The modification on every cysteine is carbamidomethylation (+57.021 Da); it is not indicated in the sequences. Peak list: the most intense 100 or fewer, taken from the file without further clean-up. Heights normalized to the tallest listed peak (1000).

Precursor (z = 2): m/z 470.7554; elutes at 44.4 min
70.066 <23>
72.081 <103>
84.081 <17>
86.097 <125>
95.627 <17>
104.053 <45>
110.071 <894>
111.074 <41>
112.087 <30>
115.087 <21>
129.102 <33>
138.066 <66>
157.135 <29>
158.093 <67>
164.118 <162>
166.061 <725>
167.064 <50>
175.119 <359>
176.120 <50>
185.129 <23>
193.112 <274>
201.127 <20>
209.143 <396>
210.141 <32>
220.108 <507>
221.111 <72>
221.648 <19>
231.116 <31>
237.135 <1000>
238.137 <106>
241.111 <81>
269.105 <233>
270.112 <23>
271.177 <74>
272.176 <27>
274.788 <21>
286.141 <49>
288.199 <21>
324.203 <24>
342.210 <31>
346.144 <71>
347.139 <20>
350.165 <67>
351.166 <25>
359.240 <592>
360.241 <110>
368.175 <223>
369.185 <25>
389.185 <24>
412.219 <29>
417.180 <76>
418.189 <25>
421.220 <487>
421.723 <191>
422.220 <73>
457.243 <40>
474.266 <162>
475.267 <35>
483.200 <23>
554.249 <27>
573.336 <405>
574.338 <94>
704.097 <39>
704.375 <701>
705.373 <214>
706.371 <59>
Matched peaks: y1 at 175.119; y3 at 359.240; y4 at 474.266; y5 at 573.336; y6 at 704.375; y7^2 at 421.220; b2 at 237.135; b3 at 368.175; y1-NH3 at 158.093; y2-NH3 at 271.177; y3-NH3 at 342.210; y4-NH3 at 457.243; y7-H2O^2 at 412.219; b3-H2O at 350.165; a2 at 209.143; AI-CO internal at 157.135; AI internal at 185.129; MV internal at 231.116; HM-CO internal at 241.111; HM internal at 269.105; VDA internal at 286.141; MVD internal at 346.144; MVDA internal at 417.180; HMVD internal at 483.200; imm V at 72.081; imm L/I at 86.097; imm M at 104.053; imm H at 110.071; imm R-NH3 at 112.087; imm H iso1 at 111.074; b2 iso1 at 238.137; HM internal iso1 at 270.112; b3-H2O iso1 at 351.166; y3 iso1 at 360.241; y7^2 iso1 at 421.723; y7^2 iso2 at 422.220; y4 iso1 at 475.267; y5 iso1 at 574.338; y6 iso1 at 705.373; y6 iso2 at 706.371
Suggested sequence: VHMVDAIR
ID confidence: secure, 99%
Modifications: none | Monoisotopic mass: 939.4960 Da | Mass error: +0.2 ppm | Intensity explained: 76% | Cleavages seen: 6 of 7 | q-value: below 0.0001 | Protein: Lysine--tRNA ligase (lysS, Q04LI2) | Species: Streptococcus pneumoniae | Order not shown by the fragments: A6-I7

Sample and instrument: Species listed for the study: Streptococcus pneumoniae TIGR4 and Streptococcus pneumoniae D39. Conditions of this sample: strain: D39; genotype: wild type; material: cell lysate; extract: size-exclusion fractions 4-5, >10 kDa, SDS-PAGE band. The sample was digested using trypsin. The spectra were recorded on Q Exactive HF.